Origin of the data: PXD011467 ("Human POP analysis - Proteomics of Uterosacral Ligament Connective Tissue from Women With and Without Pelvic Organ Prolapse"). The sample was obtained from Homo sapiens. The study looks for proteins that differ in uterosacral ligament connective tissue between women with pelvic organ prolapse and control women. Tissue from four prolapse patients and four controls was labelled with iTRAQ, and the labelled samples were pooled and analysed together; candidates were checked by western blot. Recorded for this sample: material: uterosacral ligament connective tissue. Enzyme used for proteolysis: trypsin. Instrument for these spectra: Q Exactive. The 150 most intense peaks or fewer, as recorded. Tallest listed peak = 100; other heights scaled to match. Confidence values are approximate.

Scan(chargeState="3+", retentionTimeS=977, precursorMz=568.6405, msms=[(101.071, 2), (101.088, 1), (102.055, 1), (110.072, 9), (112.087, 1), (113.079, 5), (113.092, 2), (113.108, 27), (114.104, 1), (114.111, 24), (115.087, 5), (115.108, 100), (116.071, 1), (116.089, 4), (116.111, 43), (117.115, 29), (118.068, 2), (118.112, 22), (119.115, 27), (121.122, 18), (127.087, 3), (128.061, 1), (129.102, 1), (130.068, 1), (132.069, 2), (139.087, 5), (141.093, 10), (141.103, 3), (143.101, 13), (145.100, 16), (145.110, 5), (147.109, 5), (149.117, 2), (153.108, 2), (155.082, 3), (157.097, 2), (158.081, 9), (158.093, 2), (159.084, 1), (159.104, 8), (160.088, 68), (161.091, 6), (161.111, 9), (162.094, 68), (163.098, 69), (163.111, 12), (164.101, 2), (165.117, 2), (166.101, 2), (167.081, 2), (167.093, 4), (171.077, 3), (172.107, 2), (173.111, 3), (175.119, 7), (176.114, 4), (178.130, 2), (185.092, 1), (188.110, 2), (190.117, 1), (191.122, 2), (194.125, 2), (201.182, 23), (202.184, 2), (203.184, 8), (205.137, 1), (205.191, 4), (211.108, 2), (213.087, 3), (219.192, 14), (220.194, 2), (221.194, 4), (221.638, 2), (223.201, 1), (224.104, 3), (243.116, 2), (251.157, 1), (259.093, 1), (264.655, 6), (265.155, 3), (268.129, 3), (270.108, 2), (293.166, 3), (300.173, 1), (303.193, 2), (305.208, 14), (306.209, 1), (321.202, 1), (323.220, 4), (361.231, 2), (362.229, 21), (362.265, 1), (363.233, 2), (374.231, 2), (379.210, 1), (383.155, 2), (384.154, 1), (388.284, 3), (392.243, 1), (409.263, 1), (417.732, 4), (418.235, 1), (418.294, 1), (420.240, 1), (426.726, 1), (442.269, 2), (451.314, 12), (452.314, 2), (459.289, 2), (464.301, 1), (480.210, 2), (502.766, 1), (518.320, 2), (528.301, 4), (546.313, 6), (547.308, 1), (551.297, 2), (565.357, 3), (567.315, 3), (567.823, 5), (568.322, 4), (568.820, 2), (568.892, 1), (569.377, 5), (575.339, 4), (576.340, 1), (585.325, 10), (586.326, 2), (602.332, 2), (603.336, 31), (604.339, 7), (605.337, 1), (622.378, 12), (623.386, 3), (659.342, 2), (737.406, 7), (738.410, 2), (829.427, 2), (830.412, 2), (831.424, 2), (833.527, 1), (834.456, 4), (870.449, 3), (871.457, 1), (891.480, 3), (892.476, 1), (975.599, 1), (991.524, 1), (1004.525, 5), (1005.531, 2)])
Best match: [+304.2054]-GPSGPP[+15.9949]GPDGNK[+304.2054], probability 0.90
Modifications: an iTRAQ 8-plex tag on the N-terminus, oxidation on P6 and an iTRAQ 8-plex tag on K12 | Molecular formula: C59[13C]14H118N20[15N]2O24 | Precursor error: -6.0 ppm | Bond coverage: 11 of 11 | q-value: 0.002 | Measured neutral mass: 1702.900 Da
Ion assignments:
451.31 y1 +K[+304.2054]
565.36 y2 +N
622.38 y3 +G
737.41 y4 +D
834.46 y5 +P
417.73 y5^2
891.48 y6 +G
1004.53 y7 +P[+15.9949]
502.77 y7^2
551.30 y8^2 +P
362.23 b1 +[+304.2054]-G
459.29 b2 +P
546.31 b3 +S
603.34 b4 +G
870.45 b7 +PP[+15.9949]G
528.30 b3-18
585.33 b4-18
518.32 a3
575.34 a4
268.13 internal GPP[+15.9949]
270.11 internal GPD
383.16 internal P[+15.9949]GPD
305.21 whole tag
113.11 reporter ion
114.10 reporter ion
114.11 reporter ion
115.11 reporter ion
116.11 reporter ion
117.12 reporter ion
118.11 reporter ion
119.12 reporter ion
121.12 reporter ion
306.21 whole tag 13C
363.23 b1 13C
418.24 y5^2 13C
452.31 y1 13C
576.34 a4 13C
586.33 b4-18 13C
604.34 b4 13C
605.34 b4 13C2
623.39 y3 13C
738.41 y4 13C
871.46 b7 13C
892.48 y6 13C
1005.53 y7 13C